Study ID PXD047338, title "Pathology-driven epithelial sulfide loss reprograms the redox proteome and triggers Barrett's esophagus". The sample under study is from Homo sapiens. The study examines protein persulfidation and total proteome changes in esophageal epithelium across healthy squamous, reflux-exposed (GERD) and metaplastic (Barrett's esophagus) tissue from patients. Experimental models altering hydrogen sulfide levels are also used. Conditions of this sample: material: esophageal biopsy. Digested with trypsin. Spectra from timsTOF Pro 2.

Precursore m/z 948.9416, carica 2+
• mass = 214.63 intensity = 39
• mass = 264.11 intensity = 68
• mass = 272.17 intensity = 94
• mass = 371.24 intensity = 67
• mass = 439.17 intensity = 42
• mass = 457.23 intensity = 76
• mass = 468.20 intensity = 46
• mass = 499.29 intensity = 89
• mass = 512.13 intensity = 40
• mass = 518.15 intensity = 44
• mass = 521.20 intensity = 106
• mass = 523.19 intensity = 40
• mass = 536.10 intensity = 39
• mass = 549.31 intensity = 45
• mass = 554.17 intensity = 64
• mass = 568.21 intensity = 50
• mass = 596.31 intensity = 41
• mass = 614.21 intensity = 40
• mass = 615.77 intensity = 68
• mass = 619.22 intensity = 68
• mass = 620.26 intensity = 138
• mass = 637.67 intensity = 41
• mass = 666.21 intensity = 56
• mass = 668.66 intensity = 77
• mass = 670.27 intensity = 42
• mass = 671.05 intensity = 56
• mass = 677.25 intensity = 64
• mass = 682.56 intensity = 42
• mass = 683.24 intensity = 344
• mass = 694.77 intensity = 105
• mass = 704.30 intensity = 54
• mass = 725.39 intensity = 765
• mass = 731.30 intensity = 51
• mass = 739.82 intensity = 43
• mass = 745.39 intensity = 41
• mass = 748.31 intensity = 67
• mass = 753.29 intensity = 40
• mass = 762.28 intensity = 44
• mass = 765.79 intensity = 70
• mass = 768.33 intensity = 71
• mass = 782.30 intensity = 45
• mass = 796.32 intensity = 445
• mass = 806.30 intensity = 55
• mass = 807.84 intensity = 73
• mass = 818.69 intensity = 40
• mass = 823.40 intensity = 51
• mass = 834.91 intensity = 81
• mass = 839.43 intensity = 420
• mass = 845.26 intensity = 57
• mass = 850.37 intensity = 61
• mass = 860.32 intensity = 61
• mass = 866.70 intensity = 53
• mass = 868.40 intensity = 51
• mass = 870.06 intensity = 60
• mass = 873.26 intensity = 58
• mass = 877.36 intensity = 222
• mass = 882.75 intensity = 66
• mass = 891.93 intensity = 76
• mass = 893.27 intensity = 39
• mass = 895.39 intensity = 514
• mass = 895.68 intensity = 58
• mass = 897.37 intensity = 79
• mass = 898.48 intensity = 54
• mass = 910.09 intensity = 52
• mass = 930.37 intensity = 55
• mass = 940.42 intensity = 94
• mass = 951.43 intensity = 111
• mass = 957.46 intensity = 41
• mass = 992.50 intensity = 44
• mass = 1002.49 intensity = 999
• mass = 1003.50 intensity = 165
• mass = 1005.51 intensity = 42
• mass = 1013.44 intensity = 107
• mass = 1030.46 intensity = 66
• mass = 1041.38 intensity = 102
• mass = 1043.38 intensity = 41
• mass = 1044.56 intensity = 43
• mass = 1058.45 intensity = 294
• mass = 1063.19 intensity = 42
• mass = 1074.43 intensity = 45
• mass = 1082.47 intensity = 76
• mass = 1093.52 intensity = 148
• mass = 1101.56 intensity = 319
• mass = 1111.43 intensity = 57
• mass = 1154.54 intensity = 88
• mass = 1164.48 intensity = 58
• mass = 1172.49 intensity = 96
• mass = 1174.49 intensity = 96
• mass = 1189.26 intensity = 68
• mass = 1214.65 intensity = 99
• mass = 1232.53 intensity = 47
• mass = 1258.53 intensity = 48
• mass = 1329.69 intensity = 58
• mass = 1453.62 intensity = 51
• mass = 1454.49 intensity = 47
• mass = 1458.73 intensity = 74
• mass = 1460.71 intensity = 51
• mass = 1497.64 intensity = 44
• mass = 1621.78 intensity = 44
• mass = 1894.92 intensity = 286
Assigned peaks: 272.17 [y2+]; 371.24 [y3+]; 725.39 [y6+]; 839.43 [y7+]; 1002.49 [y8+]; 1101.56 [y9+]; 1214.65 [y10+]; 1329.69 [y11+]; 1458.73 [y12+]; 1621.78 [y13+]; 439.17 [b3+]; 568.21 [b4+]; 683.24 [b5+]; 796.32 [b6+]; 895.39 [b7+]; 1058.45 [b8+]; 1172.49 [b9+]; 666.21 [b5-NH3+]; 877.36 [b7-H2O+]; 768.33 [a6+]; 1030.46 [a8+]; 940.42 [parent-NH3++]; 457.23 [int EDLV]
Assignment: FQM[Dioxidation]EDLVYNPEQVPR
Reliability: probable
Alternative assignments: none close
Elemental formula: C83H125N21O28S; Calculated monoisotopic mass: 1895.8724 Da; Precursor mass error: -2.0 ppm; Explained intensity: 52%; Bonds covered: 10 of 14; Source protein: Alpha-2-macroglobulin-like protein 1 (A2ML1, A8K2U0); Protein positions: 419-433; Taxon: Homo sapiens; Precursor neutral mass: 1895.869 Da; Residues the ladder does not order: F1-Q2, P10-Q12, P14-R15